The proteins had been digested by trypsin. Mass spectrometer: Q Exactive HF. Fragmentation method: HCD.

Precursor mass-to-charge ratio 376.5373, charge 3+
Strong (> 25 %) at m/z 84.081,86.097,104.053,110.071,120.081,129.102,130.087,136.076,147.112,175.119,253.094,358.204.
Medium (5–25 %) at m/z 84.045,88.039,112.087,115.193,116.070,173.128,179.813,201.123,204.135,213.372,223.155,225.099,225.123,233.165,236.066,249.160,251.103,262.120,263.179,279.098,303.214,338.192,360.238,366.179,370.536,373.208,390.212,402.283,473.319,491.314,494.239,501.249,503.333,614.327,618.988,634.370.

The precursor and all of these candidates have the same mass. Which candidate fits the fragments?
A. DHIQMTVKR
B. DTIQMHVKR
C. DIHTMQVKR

Option: A; peptide: DHIQMTVKR. b and y ion matches: 8 for A, 3 for B and 4 for C.

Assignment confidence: 0.99
Explained peaks: 84.05 imm(Q-17), 84.08 imm(K-17), 86.10 imm(L/I), 88.04 a1, 104.05 imm(M), 110.07 imm(H), 112.09 imm(R-17), 173.13 int(TV-28), 175.12 y1, 201.12 int(TV), 225.10 a2, 253.09 b2, 303.21 y2, 366.18 b3, 370.54 precursor-18^3, 373.21 y6-17^2, 402.28 y3, 494.24 b4, 503.33 y4, 634.37 y5